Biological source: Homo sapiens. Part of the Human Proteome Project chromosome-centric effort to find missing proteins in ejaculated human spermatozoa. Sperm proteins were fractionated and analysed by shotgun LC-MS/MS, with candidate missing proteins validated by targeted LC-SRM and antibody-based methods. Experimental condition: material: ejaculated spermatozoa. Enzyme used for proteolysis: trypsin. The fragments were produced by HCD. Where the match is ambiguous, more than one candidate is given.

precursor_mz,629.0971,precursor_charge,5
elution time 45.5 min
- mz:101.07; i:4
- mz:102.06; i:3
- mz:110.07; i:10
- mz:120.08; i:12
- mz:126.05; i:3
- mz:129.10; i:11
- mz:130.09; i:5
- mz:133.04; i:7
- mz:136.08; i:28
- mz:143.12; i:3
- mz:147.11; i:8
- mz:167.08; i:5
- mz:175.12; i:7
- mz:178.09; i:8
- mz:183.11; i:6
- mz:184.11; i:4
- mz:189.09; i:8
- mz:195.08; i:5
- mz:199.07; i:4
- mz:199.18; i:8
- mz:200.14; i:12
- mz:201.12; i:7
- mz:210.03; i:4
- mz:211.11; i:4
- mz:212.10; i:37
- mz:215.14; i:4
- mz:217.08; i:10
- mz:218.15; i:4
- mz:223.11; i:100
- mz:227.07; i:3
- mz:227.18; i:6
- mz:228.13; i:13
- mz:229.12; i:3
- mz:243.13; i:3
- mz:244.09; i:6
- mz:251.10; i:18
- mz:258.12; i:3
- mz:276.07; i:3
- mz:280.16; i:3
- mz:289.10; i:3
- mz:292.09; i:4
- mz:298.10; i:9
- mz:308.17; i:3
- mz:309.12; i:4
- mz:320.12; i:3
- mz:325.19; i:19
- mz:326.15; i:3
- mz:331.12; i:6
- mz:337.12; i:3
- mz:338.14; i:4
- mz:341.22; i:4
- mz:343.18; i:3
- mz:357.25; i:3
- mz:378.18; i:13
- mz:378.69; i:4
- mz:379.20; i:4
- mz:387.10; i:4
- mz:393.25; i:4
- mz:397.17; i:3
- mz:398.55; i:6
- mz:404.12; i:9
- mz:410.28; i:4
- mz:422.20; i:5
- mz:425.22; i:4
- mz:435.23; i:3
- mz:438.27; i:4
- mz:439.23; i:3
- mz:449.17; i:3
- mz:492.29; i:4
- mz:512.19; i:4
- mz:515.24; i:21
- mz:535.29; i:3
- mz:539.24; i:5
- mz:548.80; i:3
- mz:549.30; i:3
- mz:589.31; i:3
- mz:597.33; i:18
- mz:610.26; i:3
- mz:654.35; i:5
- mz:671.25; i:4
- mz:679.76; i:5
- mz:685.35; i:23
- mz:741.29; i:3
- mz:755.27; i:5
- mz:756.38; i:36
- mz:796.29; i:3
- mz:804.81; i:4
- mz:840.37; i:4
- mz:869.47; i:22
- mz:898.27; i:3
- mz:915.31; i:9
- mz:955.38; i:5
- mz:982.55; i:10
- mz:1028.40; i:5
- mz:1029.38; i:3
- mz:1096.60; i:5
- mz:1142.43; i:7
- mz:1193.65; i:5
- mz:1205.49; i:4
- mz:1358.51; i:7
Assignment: SYSENLC(cam)HVDC(cam)QDLLNPNLLAGIHC(cam)AK - 99%
Intensity explained: 76%; Cleavages seen: 15 of 26; Species: Homo sapiens; Measured neutral mass: 3140.449 Da; Residues the ladder does not order: S1-Y2, E4-D10, C11-D13, G22-I23
Fragment assignments:
223.11 a2+
212.10 internal-NP
756.38 y7+
136.08 imm Y
685.35 y6+
869.47 y8+
515.24 y4+
325.19 internal-LNP
597.33 y11++
251.10 b2+
228.13 internal-NL
378.18 y3+
200.14 y2-H2O+
129.10 y1-H2O+
110.07 imm H
982.55 y9+
217.08 internal-SE
298.10 internal-C(cam)H
404.12 internal-DC(cam)Q
147.11 y1+
189.09 internal-SE-CO
199.18 internal-LL-CO
201.12 y2-NH3+
133.04 imm C(cam)
244.09 internal-EN
398.55 y11+++
227.18 internal-LL
331.12 internal-SEN
1193.65 y11+
130.09 y1-NH3+
654.35 y12++
1096.60 y10+
184.11 internal-NP-CO
512.19 internal-C(cam)HVD
218.15 y2+
338.14 b3+
804.81 b13++
378.69 y7++
1205.49 b10+
101.07 imm Q
199.07 internal-SE-H2O
341.22 internal-LLN
438.27 internal-LLNP
320.12 b3-H2O+
229.12 internal-DL
549.30 y10++ isotope
439.23 internal-LNPN
435.23 y8++
308.17 internal-GIH
102.06 imm E
449.17 b4-H2O+
258.12 y4++
397.17 internal-C(cam)HV
326.15 internal-NPN
289.10 internal-C(cam)Q
796.29 b13-NH3++
548.80 y10++
343.18 y6++
276.07 internal-DC(cam)